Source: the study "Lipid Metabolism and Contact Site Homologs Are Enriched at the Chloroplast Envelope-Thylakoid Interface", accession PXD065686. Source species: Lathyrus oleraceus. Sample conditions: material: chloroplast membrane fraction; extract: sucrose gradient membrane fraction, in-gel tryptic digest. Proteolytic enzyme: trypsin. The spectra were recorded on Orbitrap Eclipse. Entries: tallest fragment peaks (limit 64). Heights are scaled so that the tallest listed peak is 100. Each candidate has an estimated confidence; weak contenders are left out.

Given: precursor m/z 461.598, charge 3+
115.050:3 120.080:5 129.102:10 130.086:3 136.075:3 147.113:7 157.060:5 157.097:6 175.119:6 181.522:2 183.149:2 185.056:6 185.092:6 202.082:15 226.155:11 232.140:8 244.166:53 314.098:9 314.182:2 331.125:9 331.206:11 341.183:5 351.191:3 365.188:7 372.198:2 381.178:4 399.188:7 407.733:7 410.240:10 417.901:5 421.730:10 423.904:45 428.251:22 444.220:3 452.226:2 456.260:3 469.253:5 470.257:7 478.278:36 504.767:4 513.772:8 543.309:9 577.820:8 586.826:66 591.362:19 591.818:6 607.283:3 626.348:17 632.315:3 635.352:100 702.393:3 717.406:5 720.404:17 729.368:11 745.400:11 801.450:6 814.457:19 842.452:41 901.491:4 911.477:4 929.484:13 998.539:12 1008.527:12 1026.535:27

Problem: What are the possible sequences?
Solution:
- IPSQRPYIPSPK	99%

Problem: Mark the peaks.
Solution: y11^2 635.352, y10^2 586.826, y2 244.166, y11^3 423.904, b7 842.452, y4 428.251, a7 814.457, y11-H2O^2 626.348, y2-H2O 226.155, int. PSQRPY 729.368, y4-H2O 410.240, y1-H2O 129.102, b7^2 421.730, y9^2 543.309, y10-H2O^2 577.820, y1 147.113, y3-H2O^2 157.097, y7 801.450, int. PS 185.092, int. PSQR 469.253, imm. Y 136.075, y1-NH3 130.086, int. SQR 372.198, a2 183.149
Apparently also in the isolation window: SNELFVGR, charge 2, m/z 461.24; its peaks: y1 175.119, b2 202.082, y2 232.140, b3 331.125, y4 478.278, y5 591.362, y6 720.404